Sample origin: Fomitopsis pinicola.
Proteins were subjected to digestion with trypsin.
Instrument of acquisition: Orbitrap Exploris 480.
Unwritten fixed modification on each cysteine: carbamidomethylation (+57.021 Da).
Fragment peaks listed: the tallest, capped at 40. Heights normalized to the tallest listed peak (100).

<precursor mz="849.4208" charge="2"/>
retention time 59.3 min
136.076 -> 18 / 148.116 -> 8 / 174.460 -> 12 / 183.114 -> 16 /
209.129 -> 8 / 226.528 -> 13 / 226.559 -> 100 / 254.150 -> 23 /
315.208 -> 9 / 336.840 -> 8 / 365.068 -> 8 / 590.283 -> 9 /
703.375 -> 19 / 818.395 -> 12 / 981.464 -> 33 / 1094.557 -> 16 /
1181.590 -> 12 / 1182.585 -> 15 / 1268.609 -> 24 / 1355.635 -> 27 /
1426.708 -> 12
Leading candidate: LSAASSSLYDLEANTR
Reliability: 99%
Mods: none
Chemical formula: C71H116N20O28
Intensity explained: 59%
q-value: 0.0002
Protein match: Transketolase-like pyrimidine-binding domain-containing protein (FOMPIDRAFT_1029469, S8EC30)
Precursor neutral mass: 1696.827 Da
Identified fragments:
136.076 -> 18 = imm(Y) / 148.116 -> 8 = ? / 174.460 -> 12 = ? / 183.114 -> 16 = b_2-H2O /
209.129 -> 8 = ? / 226.528 -> 13 = ? / 226.559 -> 100 = ? / 254.150 -> 23 = b_3-H2O /
315.208 -> 9 = ? / 336.840 -> 8 = ? / 365.068 -> 8 = ? / 590.283 -> 9 = y_5 /
703.375 -> 19 = y_6 / 818.395 -> 12 = y_7 / 981.464 -> 33 = y_8 / 1094.557 -> 16 = y_9 /
1181.590 -> 12 = y_10 / 1182.585 -> 15 = y_10 M+1 / 1268.609 -> 24 = y_11 / 1355.635 -> 27 = y_12 /
1426.708 -> 12 = y_13